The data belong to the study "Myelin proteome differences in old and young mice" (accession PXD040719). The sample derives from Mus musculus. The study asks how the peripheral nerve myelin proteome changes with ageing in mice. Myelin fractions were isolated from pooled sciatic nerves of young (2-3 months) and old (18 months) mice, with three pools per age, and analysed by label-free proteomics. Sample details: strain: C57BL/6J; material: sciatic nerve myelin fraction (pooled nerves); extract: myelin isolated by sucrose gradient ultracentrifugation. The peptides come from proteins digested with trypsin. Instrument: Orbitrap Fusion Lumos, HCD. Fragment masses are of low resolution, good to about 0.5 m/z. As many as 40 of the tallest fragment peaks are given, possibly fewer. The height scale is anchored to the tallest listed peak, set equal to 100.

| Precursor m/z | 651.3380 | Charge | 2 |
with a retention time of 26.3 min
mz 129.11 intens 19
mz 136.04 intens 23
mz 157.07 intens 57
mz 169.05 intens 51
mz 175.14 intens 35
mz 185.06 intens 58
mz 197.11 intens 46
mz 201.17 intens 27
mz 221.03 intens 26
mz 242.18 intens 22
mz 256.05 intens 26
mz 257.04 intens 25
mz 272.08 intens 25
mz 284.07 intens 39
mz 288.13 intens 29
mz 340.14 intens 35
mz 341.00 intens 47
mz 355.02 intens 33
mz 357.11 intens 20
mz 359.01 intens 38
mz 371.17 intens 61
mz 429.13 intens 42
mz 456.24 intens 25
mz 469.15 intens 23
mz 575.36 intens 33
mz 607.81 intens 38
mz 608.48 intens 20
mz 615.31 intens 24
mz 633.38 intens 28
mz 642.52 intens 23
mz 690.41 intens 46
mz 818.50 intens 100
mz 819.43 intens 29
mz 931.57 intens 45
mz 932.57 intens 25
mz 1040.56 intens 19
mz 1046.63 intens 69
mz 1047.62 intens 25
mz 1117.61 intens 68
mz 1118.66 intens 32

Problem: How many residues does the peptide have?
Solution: Length: 12 residues.

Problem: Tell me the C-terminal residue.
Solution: R = arginine.

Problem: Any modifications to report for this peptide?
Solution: Modifications to report: none.

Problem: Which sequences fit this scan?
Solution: SPADIQDSSIIR [near certain]

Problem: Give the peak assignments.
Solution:
m/z 157.07: a2 or y1-H2O
m/z 175.14: y1
m/z 185.06: b2
m/z 256.05: b3
m/z 288.13: y2
m/z 371.17: b4
m/z 456.24: a5
m/z 575.36: y5
m/z 607.81: y11++
m/z 642.52: parent-H2O++
m/z 690.41: y6
m/z 818.50: y7
m/z 819.43: y7 iso1
m/z 931.57: y8
m/z 932.57: y8 iso1
m/z 1046.63: y9
m/z 1047.62: y9 iso1
m/z 1117.61: y10
m/z 1118.66: y10 iso1

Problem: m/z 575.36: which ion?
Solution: Peak m/z 575.36 -> y5: the last 5 residues (SSIIR), charge 1+.

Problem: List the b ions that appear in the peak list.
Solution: b2, b3 and b4.